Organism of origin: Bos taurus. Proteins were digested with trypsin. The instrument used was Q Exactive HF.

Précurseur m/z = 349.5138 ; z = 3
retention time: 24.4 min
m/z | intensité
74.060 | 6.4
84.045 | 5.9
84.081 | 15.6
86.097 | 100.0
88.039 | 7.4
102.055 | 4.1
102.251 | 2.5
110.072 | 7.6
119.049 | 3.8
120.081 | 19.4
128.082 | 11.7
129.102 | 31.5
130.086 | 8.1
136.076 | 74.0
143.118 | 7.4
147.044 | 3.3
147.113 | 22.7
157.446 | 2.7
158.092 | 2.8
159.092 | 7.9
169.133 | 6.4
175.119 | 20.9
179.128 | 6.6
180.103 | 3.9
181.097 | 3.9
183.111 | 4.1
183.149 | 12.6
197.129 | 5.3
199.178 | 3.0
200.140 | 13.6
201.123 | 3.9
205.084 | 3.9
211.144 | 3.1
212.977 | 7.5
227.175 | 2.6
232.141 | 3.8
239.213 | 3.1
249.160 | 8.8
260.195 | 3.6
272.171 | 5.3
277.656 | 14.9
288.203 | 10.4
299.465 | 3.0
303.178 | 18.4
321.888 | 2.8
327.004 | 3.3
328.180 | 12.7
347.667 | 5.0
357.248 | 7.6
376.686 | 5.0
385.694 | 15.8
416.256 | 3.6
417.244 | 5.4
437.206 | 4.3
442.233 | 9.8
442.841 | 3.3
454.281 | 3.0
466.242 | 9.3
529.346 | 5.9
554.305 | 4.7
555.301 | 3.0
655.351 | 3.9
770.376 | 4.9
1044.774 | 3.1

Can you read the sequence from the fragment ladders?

From precursor m/z 349.5138 and charge 3+, the neutral mass comes to 1045.520 Da.

In the y series, reading runs from the C-terminus and begins at water plus a proton (19.018):
y1 175.119: +156.101 = R
y2 288.203: +113.084 = L/I
y3 417.244: +129.041 = E
y4 554.305: +137.061 = H
y5 655.351: +101.046 = T
y6 770.376: +115.025 = D
Step from the final y ion to the whole peptide (MH+): 276.15 = a gap that fits L/I + Y (order open)

These steps get as far as <gap 276.15>DTHELR, leaving the gaps open. L is written for L/I.

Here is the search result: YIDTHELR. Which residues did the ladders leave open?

276.15 Da is YI, whose residues add up to 276.147.
The peptide's calculated mass is 1045.519 Da.

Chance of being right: 99%
Fragment assignments:
imm(T) 74.060
imm(E-H2O) 84.045
imm(L/I) 86.097
imm(D) 88.039
imm(E) 102.055
imm(H) 110.072
imm(Y) 136.076
y1-NH3 158.092
y1 175.119
a2 249.160
y4++ 277.656
y2 288.203
y5++ 328.180
y6-H2O++ 376.686
y6++ 385.694
y3 417.244
y7++ 442.233
y4 554.305
y5 655.351
y6 770.376